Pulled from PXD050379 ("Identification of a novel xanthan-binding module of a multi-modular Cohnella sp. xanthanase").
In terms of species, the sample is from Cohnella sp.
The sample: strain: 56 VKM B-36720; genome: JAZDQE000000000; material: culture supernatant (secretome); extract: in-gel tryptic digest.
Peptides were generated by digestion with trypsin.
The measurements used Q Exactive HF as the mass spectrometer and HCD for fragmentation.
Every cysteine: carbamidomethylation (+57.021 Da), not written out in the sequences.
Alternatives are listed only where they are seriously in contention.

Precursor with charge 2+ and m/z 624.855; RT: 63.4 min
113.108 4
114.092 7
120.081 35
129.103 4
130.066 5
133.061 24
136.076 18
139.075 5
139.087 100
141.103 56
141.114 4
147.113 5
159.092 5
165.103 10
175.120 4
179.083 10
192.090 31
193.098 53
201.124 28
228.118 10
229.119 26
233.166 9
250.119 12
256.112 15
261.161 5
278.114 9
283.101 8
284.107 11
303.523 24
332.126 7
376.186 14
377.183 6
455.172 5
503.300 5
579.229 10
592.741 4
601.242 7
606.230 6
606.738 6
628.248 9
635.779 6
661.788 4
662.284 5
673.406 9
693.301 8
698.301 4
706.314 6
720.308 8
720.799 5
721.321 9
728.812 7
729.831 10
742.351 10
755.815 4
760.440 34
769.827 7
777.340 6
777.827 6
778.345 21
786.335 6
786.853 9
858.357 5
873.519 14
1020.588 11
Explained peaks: immonium F 120.08; y1-H2O 129.10; y1 147.11; immonium W 159.09; a2 201.12; b2 229.12; b3 376.19; y4 503.30; y6 673.41; y7 760.44; y8 873.52; y9 1020.59
Best hit: DIFISGLGWIK (secure, 99%)
Modified residues: none | Formula: C61H93N13O15 | Calculated mass: 1247.6914 Da | Share of listed intensity explained: 23% | Bond coverage: 6 of 10 | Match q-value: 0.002 | Measured neutral mass: 1247.695 Da